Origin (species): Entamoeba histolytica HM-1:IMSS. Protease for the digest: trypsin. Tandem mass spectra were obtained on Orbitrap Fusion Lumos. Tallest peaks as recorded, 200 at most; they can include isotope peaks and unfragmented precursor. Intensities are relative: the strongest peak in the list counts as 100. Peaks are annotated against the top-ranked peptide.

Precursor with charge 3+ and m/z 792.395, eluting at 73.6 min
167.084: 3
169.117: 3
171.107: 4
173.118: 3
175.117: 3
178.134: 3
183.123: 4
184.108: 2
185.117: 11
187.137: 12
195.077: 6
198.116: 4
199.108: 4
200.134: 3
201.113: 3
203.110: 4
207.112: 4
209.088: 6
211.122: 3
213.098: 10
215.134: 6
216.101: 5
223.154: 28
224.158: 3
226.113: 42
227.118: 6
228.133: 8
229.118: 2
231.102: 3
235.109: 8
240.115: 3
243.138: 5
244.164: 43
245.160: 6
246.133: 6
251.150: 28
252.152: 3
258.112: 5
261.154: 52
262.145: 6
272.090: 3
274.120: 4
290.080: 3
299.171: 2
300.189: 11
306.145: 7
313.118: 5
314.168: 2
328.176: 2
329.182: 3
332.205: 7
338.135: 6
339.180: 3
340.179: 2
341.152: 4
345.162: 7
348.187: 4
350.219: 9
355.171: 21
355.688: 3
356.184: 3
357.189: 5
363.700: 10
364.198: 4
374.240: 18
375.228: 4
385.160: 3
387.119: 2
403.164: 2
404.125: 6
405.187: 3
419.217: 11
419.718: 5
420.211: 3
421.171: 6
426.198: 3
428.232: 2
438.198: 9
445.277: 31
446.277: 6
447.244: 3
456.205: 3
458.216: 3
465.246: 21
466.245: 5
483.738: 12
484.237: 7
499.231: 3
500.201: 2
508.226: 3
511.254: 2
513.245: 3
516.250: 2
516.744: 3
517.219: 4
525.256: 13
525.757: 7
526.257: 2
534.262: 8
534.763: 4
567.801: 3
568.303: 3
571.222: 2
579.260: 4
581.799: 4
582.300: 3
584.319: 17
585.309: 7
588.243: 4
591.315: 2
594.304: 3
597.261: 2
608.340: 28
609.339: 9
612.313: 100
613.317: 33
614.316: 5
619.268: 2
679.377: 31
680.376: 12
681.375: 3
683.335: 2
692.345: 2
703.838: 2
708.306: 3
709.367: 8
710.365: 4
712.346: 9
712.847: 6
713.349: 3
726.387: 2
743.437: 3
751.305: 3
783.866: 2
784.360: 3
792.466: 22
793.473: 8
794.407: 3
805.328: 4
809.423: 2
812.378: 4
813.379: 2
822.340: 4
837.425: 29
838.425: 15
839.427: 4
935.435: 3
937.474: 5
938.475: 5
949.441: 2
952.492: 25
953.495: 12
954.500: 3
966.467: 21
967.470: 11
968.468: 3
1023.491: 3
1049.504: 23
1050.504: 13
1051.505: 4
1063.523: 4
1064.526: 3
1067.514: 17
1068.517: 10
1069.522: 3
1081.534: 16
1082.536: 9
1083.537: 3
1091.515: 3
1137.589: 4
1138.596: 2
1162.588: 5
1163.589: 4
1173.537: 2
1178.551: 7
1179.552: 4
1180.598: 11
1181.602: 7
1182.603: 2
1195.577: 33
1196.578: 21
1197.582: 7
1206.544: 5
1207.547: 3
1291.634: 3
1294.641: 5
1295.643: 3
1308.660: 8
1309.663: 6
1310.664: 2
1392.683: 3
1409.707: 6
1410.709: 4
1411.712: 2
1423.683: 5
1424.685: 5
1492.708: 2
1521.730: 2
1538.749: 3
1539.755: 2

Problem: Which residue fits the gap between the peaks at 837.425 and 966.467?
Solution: That is a gap of 129.042, so it matches glutamate (E) (residue mass 129.043).

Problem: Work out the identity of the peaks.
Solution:
207.112,internal AY-CO
223.154,a2
224.158,a2 isotope
228.133,internal LN
235.109,internal AY
251.150,b2
252.152,b2 isotope
261.154,y2
274.120,internal C(+57.02)L
290.080,internal EC(+57.02)
299.171,internal AIN
306.145,internal AYA
329.182,internal TLN
332.205,b3-H2O
350.219,b3
374.240,y3
403.164,internal EC(+57.02)L
404.125,internal NEC(+57.02)
419.217,b7++
419.718,b7++ isotope
445.277,y4
446.277,y4 isotope
456.205,internal PQET
465.246,b4
466.245,b4 isotope
483.738,b8++
484.237,b8++ isotope
525.256,b9-H2O++
525.757,b9-H2O++ isotope
526.257,b9-H2O++ 2nd isotope
534.262,b9++
534.763,b9++ isotope
581.799,b10-H2O++
582.300,b10-H2O++ isotope
584.319,a5
591.315,y5-NH3
594.304,b5-H2O
608.340,y5
609.339,y5 isotope
612.313,b5
613.317,b5 isotope
614.316,b5 2nd isotope
679.377,y6
680.376,y6 isotope
681.375,a6
683.335,internal PQETLN
703.838,b12-NH3++
709.367,b6
710.365,b6 isotope
712.346,b12++
712.847,b12++ isotope
713.349,b12++ 2nd isotope
837.425,b7
838.425,b7 isotope
839.427,b7 2nd isotope
938.475,a8
949.441,b8-NH3
952.492,y8
953.495,y8 isotope
954.500,y8 2nd isotope
966.467,b8
967.470,b8 isotope
968.468,b8 2nd isotope
1049.504,b9-H2O
1050.504,b9-H2O isotope
1051.505,b9-H2O 2nd isotope
1063.523,y9-H2O
1064.526,y9-H2O isotope
1067.514,b9
1068.517,b9 isotope
1069.522,b9 2nd isotope
1081.534,y9
1082.536,y9 isotope
1083.537,y9 2nd isotope
1162.588,b10-H2O
1163.589,b10-H2O isotope
1178.551,y10-NH3
1179.552,y10-NH3 isotope
1180.598,b10
1181.602,b10 isotope
1182.603,b10 2nd isotope
1195.577,y10
1196.578,y10 isotope
1197.582,y10 2nd isotope
1291.634,y11-NH3
1294.641,b11
1295.643,b11 isotope
1308.660,y11
1309.663,y11 isotope
1310.664,y11 2nd isotope
1392.683,y12-NH3
1409.707,y12
1410.709,y12 isotope
1411.712,y12 2nd isotope
1423.683,b12
1424.685,b12 isotope
1521.730,y13-NH3
1538.749,y13
1539.755,y13 isotope

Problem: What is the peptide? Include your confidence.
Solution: HIVDFPQETLNEC(+57.02)LAYAINK
Probability correct: 99%
Close rivals: none in contention

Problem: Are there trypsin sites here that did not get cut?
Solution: No, none.

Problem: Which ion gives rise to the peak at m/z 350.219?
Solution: The annotation at m/z 350.219 is b3, which stands for the first 3 residues (HIV), charge 1+.